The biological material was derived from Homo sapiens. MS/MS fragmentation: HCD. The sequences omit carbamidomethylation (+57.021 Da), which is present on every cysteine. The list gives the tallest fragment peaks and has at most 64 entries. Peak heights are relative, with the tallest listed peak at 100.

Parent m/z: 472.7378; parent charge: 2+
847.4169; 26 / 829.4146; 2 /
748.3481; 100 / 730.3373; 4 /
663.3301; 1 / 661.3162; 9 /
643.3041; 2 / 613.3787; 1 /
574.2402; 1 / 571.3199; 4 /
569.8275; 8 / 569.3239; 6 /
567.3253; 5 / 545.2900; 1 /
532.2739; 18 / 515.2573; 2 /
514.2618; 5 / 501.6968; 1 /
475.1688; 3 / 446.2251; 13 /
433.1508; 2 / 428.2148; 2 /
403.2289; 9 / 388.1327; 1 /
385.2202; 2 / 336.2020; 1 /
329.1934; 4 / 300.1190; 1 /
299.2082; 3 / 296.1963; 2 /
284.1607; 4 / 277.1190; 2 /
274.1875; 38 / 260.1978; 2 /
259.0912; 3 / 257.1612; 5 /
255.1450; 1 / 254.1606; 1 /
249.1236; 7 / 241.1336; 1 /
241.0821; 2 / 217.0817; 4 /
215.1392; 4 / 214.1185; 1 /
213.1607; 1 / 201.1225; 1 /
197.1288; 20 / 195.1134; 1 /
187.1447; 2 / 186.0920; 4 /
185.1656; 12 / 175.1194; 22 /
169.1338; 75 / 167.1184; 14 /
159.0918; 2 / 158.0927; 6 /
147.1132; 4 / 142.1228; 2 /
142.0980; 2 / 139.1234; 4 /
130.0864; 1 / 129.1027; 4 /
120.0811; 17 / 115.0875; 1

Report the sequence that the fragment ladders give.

Given a precursor m/z of 472.7378 and a charge of 2+, the neutral mass equals 943.461 Da.

The y series is read from the C-terminus and starts from water plus a proton (19.018):
y1 175.1194: +156.1016 = R
y2 274.1875: +99.0681 = V
y3 403.2289: +129.0414 = E
y4 532.2739: +129.0450 = E
y5 661.3162: +129.0423 = E
y6 748.3481: +87.0319 = S
y7 847.4169: +99.0688 = V
The whole peptide (MH+) lies 97.05 above the last y ion, matching P

b series (read from the N-terminus; start 1.007, a proton):
b2 197.1288: +196.1215 = perhaps P + V (order unknown)
b3 284.1607: +87.0319 = S

The peptide PVSEEEVR is the match, with a theoretical mass of 943.461 Da.

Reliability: very high
Interpreted peaks:
y1: 175.1194
y2: 274.1875
y3: 403.2289
y4: 532.2739
y5: 661.3162
y6: 748.3481
y7: 847.4169
b2: 197.1288
b3: 284.1607
y1-NH3: 158.0927
y2-NH3: 257.1612
y3-H2O: 385.2202
y4-H2O: 514.2618
y5-H2O: 643.3041
y6-H2O: 730.3373
a2: 169.1338
internal-SE: 217.0817
internal-EE-H2O: 241.0821
internal-EE: 259.0912
internal-EEE: 388.1327
internal-SEEE: 475.1688